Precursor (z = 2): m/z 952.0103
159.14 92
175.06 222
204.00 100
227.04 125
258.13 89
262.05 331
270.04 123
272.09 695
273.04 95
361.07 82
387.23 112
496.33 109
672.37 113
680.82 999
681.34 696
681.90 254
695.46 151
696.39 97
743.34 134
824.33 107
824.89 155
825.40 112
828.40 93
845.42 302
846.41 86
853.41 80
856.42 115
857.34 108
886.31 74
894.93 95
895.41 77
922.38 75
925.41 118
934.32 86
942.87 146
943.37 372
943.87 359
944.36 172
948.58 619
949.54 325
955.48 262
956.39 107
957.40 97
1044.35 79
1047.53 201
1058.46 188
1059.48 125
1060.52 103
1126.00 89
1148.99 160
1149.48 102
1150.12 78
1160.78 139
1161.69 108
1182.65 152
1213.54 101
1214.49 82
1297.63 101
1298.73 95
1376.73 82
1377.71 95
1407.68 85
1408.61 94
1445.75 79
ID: DSQQFHLVPVHLDRVL (80%) / KYC(+57.02)QVIRVIAHTQMR (5%)
Observed mass: 1902.006 Da
Matched peaks, taking the likeliest candidate:
| m/z | ion |
|---|---|
| 175.06 | a2 |
| 387.23 | y3 |
| 743.34 | b6 |
| 828.40 | a7 |
| 856.42 | b7 |
| 943.37 | precursor-H2O(2+) |
| 943.87 | precursor-NH3(2+) |
| 948.58 | y8 |
| 949.54 | y8+i |
| 955.48 | b8 |
| 956.39 | b8+i |
| 1047.53 | y9 |
| 1160.78 | y10 |
| 1161.69 | y10+i |

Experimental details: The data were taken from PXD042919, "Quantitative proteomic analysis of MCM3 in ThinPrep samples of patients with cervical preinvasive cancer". The origin of the sample is Homo sapiens. Recorded for this sample: material: cervical cytology cells (ThinPrep liquid-based sample); method: Orbitrap Fusion, DDA. The protease used was trypsin. Fragment tolerance: 0.5 m/z.